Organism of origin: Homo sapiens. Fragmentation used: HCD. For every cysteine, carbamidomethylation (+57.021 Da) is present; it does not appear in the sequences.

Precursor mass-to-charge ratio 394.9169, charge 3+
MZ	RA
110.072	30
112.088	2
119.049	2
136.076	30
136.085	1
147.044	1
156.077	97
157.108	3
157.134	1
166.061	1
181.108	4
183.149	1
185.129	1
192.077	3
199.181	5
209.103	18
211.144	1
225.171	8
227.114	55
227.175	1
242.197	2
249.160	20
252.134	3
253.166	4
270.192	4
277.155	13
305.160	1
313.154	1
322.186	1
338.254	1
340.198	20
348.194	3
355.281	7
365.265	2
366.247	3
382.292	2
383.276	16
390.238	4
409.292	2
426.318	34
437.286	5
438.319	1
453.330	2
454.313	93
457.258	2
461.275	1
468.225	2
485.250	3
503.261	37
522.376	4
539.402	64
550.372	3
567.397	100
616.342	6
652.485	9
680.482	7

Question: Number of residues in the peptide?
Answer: 10 residues long.

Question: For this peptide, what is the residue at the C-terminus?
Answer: Histidine, i.e. H.

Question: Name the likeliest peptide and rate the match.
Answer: RLLALIYLAH (confidence 99%)

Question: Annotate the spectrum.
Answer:
mz,ion
110.072,imm H
112.088,imm R-NH3
136.076,imm Y
156.077,y1
157.134,int(LA-CO)
185.129,int(LA)
199.181,int(LL-CO)
209.103,y2-H2O
227.114,y2
227.175,int(LL)
242.197,a2
249.160,int(IY-CO)
252.134,y4(2+)
253.166,b2-NH3
270.192,b2
277.155,int(IY)
322.186,y3-H2O
340.198,y3
348.194,int(YLA)
355.281,a3
365.265,b3-H2O
366.247,b3-NH3
383.276,b3
390.238,int(LIY)
426.318,a4
437.286,b4-NH3
454.313,b4
461.275,int(ALIY)
485.250,y4-H2O
503.261,y4
539.402,a5
550.372,b5-NH3
567.397,b5
616.342,y5
652.485,a6
680.482,b6

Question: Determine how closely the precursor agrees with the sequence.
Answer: The m/z calculates to 394.9168, so the error is +0.3 ppm.

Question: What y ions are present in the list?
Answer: y1, y2, y3, y4 and y5.